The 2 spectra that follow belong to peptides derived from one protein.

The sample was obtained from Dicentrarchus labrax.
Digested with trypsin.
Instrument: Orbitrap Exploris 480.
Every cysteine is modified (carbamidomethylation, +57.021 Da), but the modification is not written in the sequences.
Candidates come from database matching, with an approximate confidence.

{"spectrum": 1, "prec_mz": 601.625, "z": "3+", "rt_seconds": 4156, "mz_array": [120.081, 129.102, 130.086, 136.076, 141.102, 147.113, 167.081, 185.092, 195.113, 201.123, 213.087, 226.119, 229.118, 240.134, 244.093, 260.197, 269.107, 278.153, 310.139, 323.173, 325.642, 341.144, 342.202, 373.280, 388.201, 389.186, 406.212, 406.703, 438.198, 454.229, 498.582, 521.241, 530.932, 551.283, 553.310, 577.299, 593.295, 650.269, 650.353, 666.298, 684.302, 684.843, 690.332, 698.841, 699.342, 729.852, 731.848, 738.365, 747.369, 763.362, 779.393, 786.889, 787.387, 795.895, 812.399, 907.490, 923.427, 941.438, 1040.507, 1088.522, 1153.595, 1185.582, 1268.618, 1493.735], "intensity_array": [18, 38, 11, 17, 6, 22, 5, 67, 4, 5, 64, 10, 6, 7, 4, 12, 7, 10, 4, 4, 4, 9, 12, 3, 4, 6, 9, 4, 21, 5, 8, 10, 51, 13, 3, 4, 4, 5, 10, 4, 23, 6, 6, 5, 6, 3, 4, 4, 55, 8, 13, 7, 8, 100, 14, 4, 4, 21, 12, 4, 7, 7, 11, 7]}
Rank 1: PDPPQDLVEKYDQMK, 99%
Assigned peaks:
147.113 y1+
278.153 y2+
406.212 y3+
521.241 y4+
684.302 y5+
812.399 y6+
406.703 y6++
941.438 y7+
1040.507 y8+
1153.595 y9+
577.299 y9++
1268.618 y10+
698.841 y11++
1493.735 y12+
747.369 y12++
498.582 y12+++
795.895 y13++
530.932 y13+++
213.087 b2+
310.139 b3+
763.362 b7+
129.102 y1-H2O+
130.086 y1-NH3+
388.201 y3-H2O+
666.298 y5-H2O+
923.427 y7-H2O+
738.365 y12-H2O++
786.889 y13-H2O++
787.387 y13-NH3++
389.186 b4-H2O+
551.283 b10-H2O++
690.332 b12-H2O++
185.092 a2+
195.113 int. PP
201.123 int. DL-CO
226.119 int. PQ
229.118 int. DL
244.093 int. QD
323.173 int. PPQ
341.144 int. PQD
342.202 int. LVE
438.198 int. DPPQ
454.229 int. PQDL
650.353 int. PPQDLV
136.076 imm(Y)
699.342 y11++ M+1

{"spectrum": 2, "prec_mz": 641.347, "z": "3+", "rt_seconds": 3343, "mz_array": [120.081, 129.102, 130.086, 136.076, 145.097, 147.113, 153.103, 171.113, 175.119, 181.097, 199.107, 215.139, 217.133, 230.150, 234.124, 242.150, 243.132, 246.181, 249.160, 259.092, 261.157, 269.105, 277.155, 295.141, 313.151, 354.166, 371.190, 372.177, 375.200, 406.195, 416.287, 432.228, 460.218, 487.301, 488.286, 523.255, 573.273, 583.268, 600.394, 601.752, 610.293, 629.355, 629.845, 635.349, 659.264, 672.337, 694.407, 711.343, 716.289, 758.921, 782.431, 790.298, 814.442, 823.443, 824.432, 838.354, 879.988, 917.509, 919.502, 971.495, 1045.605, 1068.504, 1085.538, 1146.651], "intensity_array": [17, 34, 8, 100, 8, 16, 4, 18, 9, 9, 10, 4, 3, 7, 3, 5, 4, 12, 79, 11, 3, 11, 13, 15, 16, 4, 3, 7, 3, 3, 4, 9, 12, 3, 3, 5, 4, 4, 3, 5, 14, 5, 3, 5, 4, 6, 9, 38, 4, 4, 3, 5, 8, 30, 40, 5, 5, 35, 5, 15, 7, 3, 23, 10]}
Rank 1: YIEELQTKPEFQAVVK, 99%
Assigned peaks:
147.113 y1+
246.181 y2+
416.287 y4+
917.509 y8+
1045.605 y9+
1146.651 y10+
694.407 y12++
758.921 y13++
823.443 y14++
879.988 y15++
277.155 b2+
406.195 b3+
129.102 y1-H2O+
130.086 y1-NH3+
814.442 y14-H2O++
249.160 a2+
635.349 p-H2O+++
171.113 int. AV
215.139 int. IE-CO
230.150 int. TK
242.150 int. LQ
243.132 int. IE
259.092 int. EE
354.166 int. IEE-H2O
371.190 int. ELQ
372.177 int. IEE
672.337 int. PEFQAV
120.081 imm(F)
136.076 imm(Y)

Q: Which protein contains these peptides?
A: Apolipoprotein A-II (apoa2, A0A8P4KSP4).

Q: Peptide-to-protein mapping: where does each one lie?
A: PDPPQDLVEKYDQMK (23-37), YIEELQTKPEFQAVVK (74-89).

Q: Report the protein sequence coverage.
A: Sequence coverage is 21% (31 of 151 residues).